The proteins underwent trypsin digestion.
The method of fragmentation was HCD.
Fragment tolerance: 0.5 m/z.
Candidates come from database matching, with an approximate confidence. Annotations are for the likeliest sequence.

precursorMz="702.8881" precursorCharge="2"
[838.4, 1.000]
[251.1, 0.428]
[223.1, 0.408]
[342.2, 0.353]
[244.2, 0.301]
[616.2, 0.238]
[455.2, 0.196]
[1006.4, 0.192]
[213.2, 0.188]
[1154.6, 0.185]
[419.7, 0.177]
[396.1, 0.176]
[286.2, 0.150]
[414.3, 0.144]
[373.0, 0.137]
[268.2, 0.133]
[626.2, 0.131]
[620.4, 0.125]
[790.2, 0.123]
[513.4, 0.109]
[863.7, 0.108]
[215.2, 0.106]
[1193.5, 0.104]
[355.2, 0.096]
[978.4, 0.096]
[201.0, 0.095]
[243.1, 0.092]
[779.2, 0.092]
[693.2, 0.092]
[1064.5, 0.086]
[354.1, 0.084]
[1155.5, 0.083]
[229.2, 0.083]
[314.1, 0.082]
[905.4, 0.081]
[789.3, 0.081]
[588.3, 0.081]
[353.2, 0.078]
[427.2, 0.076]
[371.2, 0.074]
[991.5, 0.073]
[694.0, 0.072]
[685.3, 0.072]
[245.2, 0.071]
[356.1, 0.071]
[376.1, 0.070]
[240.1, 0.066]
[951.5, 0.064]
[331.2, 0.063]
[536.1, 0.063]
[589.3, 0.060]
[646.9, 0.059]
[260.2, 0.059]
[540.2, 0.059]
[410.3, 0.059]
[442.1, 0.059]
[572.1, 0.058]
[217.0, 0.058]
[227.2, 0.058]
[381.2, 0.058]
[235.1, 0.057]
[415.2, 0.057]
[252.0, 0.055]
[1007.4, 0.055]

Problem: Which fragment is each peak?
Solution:
  244.2 y(2)
  616.2 y(5)
  779.2 y(6)
  991.5 y(8)
  1154.6 y(9)
  251.1 b(2)
  414.3 b(3)
  513.4 b(4)
  626.2 b(5)
  789.3 b(6)
  227.2 y(2)-NH3
  354.1 y(3)-H2O
  355.2 y(3)-NH3
  396.1 b(3)-H2O
  223.1 a(2)
  415.2 b(3) 13C
  1155.5 y(9) 13C

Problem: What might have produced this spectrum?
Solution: HLYVLYPFQPK
ID confidence: 99%

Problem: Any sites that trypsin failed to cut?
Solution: No.